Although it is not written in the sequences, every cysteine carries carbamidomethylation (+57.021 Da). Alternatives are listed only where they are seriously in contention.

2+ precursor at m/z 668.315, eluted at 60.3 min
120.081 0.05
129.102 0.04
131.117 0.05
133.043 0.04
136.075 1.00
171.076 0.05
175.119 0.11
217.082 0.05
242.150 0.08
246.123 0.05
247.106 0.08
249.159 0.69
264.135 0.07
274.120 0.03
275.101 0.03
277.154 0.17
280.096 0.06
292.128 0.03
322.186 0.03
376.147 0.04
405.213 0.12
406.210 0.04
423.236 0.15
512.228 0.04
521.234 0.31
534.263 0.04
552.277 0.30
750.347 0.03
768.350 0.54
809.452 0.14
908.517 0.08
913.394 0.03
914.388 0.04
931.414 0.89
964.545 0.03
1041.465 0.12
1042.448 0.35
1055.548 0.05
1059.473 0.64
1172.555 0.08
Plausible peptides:
- YLQYTDETFR (secure, 99%)
Calculated mass: 1334.6143 Da
Matched intensity: 88%
Bonds covered: 8 of 9
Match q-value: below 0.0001
Protein match: Ceruloplasmin (CP, P00450)
Taxon: Homo sapiens
Measured neutral mass: 1334.615 Da
Termini: one end was not made by the enzyme
Residues the ladder does not order: T5-D6
Peaks accounted for: 120.081 -> imm(F) | 136.075 -> imm(Y) | 175.119 -> y(1) | 217.082 -> TD internal | 242.150 -> LQ internal | 249.159 -> a(2) | 264.135 -> QY-CO internal | 277.154 -> b(2) | 292.128 -> QY internal | 322.186 -> y(2) | 405.213 -> b(3) | 406.210 -> y(3)-NH3 | 423.236 -> y(3) | 521.234 -> y(8)-H2O++ | 534.263 -> y(4)-H2O | 552.277 -> y(4) | 750.347 -> y(6)-H2O | 768.350 -> y(6) | 913.394 -> b(7) | 914.388 -> y(7)-NH3 | 931.414 -> y(7) | 1041.465 -> y(8)-H2O | 1042.448 -> y(8)-NH3 | 1059.473 -> y(8) | 1172.555 -> y(9)

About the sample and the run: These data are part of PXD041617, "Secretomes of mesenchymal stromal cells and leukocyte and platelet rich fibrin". Species sampled: Homo sapiens. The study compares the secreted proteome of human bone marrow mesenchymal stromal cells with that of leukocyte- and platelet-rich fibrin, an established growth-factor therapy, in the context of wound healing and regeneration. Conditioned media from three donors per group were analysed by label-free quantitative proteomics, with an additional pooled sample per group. Recorded for this sample: material: L-PRF conditioned medium; extract: conditioned medium, 3 kDa ultrafiltration. The sample was digested using trypsin. The mass spectrometer used was LTQ Orbitrap Elite, with HCD as the fragmentation method.